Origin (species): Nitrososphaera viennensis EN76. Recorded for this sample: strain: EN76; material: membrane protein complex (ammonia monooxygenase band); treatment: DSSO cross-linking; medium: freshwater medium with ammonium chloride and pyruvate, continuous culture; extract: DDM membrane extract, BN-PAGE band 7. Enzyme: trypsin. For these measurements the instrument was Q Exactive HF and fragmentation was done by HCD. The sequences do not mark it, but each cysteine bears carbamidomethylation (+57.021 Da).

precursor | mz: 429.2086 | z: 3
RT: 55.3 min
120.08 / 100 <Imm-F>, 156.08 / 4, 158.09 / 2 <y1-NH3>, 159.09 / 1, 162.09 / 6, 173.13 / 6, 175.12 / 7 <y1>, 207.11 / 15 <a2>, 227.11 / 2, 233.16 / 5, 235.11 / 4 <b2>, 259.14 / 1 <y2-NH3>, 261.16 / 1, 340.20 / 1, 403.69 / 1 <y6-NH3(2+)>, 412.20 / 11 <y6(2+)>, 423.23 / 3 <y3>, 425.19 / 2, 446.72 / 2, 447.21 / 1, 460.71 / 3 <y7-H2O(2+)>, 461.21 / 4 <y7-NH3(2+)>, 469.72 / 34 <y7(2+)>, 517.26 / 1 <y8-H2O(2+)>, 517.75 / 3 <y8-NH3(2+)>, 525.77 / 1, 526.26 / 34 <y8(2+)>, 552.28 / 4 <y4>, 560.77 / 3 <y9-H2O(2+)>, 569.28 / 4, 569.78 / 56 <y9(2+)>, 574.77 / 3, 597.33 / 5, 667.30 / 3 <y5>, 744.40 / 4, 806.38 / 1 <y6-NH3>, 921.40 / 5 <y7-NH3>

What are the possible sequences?
FSLN(+0.98)RDEFTR
Est. probability: 0.99

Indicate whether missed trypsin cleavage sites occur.
No cut occurred after R5, so the count is 1.

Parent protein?
Uncharacterized protein (NVIE_029440, A0A060HW07), residues 86 to 95.